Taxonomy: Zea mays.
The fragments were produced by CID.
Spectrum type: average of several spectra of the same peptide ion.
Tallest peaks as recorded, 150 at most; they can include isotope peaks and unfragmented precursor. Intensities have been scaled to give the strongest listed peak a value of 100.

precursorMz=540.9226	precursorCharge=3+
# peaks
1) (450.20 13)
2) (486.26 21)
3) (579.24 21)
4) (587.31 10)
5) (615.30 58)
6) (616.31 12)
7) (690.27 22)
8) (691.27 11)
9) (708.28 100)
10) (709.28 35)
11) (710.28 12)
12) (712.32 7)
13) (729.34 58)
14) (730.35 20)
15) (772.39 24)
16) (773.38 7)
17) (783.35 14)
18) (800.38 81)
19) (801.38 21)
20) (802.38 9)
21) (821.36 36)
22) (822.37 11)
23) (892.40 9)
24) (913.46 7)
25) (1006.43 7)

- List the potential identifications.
  RSELENAIEEMDGK
Posterior probability: 99%

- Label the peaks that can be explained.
  m/z 450.20: y4+
m/z 579.24: y5+
m/z 708.28: y6+
m/z 821.36: y7+
m/z 892.40: y8+
m/z 1006.43: y9+
m/z 486.26: b4+
m/z 615.30: b5+
m/z 729.34: b6+
m/z 800.38: b7+
m/z 913.46: b8+
m/z 690.27: y6-H2O+
m/z 712.32: b6-NH3+
m/z 783.35: b7-NH3+
m/z 587.31: a5+
m/z 772.39: a7+
m/z 616.31: b5+ iso1
m/z 691.27: y6-H2O+ iso1
m/z 709.28: y6+ iso1
m/z 710.28: y6+ iso2
m/z 730.35: b6+ iso1
m/z 773.38: a7+ iso1
m/z 801.38: b7+ iso1
m/z 802.38: b7+ iso2
m/z 822.37: y7+ iso1

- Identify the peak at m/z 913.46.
  The identity of the m/z 913.46 peak is b8+: the first 8 residues (RSELENAI), charge 1+.

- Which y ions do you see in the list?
  y4, y5, y6, y7, y8 and y9.